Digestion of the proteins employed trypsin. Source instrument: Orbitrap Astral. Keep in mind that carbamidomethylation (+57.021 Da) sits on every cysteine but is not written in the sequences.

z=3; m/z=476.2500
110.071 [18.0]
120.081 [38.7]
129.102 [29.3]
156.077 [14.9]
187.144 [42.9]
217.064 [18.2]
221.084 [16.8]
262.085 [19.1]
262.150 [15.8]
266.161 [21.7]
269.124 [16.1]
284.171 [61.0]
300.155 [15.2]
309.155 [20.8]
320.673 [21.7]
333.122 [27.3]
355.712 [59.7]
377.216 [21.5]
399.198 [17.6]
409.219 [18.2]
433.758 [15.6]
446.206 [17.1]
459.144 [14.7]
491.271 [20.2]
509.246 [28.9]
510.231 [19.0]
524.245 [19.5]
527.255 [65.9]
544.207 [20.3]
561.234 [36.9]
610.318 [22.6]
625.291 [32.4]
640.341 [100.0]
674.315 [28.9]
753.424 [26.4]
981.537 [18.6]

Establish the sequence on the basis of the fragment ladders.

The precursor has m/z 476.2500 and charge 3+, which gives a neutral mass of 1425.728 Da.

The y ions, taken from the C-terminus, build up from water plus a proton (19.018):
y2 284.171: +265.153 = a gap that may be H + K (this step gives no order)
y3 399.198: +115.027 = D
y4 527.255: +128.057 = Q
y5 640.341: +113.086 = L/I
y6 753.424: +113.083 = L/I
y8 981.537: +228.113 = a gap that may be D + L/I, or E + V, or M + P (this step gives no order)
Remaining mass between the last y ion and MH+: 445.20 = a gap of unknown composition

Starting from a proton (1.007), the b series reads from the N-terminus:
b2 262.085: +261.078 = a gap that may be C(+57.02) + T, or M(+15.99) + N (this step gives no order)
b3 333.122: +71.037 = A
b4 446.206: +113.084 = L/I
b5 561.234: +115.028 = D
b6 674.315: +113.081 = L/I

Putting the steps together: [261.078 Da]ALDLLLQD[265.153 Da]. This is not a full sequence. Read L as L or I.

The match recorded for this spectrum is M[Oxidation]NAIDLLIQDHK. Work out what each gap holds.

- M[Oxidation]N: calculated 261.078, observed 261.078
- HK: calculated 265.154, observed 265.153
Calculated mass 1425.729 Da; observed 1425.728 Da.

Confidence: very strong, 99%
Fragment ions:
110.07  Imm-H
129.10  y1-H2O
262.09  b2
266.16  y2-H2O
269.12  b3-CH4SO
284.17  y2
300.16  internal AID
320.67  y5²⁺
333.12  b3
377.22  y6²⁺
399.20  y3
433.76  y7²⁺
446.21  b4
491.27  y8²⁺
509.25  y4-H2O
510.23  y4-NH3
527.26  y4
544.21  b5-NH3
561.23  b5
610.32  b6-CH4SO
640.34  y5
674.32  b6
753.42  y6
981.54  y8